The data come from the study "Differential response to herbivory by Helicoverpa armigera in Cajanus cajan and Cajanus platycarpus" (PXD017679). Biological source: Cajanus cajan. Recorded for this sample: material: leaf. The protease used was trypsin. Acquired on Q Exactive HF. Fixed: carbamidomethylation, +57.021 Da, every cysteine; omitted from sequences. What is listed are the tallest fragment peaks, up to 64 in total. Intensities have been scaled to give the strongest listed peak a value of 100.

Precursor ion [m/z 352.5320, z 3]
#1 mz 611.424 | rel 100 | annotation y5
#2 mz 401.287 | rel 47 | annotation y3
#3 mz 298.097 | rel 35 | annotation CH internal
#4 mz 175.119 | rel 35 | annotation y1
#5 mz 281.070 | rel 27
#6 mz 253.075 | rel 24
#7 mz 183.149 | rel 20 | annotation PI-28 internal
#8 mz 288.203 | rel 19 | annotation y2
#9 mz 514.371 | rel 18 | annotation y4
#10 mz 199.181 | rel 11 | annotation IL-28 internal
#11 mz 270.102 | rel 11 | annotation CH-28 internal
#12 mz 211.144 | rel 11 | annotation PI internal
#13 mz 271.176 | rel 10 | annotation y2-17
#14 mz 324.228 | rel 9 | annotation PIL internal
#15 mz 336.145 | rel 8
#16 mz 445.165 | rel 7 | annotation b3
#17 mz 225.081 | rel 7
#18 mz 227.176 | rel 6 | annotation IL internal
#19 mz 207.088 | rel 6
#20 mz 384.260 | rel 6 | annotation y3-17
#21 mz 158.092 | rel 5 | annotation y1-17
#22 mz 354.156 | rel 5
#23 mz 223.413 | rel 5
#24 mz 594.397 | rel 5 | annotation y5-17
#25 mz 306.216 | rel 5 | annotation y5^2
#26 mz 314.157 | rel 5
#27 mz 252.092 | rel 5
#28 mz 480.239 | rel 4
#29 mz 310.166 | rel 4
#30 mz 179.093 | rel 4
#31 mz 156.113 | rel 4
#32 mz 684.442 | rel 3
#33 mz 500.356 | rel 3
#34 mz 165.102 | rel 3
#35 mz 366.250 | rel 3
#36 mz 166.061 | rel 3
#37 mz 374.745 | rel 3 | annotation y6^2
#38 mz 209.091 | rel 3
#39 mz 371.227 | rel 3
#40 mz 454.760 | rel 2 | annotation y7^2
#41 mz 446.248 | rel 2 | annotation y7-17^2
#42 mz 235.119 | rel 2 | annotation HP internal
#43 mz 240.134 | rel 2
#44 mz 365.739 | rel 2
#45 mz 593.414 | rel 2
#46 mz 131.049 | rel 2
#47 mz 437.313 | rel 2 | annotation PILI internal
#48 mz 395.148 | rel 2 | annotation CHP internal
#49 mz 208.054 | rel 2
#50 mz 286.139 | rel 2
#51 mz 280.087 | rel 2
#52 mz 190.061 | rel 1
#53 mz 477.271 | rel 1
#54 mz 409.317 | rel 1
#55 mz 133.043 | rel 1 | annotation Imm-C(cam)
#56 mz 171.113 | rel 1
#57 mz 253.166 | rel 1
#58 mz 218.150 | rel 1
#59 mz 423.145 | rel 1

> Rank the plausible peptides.
1) FCHPILIR (99%)

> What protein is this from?
L-ascorbate peroxidase (KK1_003177, A0A151SQ14), residues 116 to 123.

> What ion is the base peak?
m/z 611.424 represents y5, namely the last 5 residues (PILIR), charge 1+.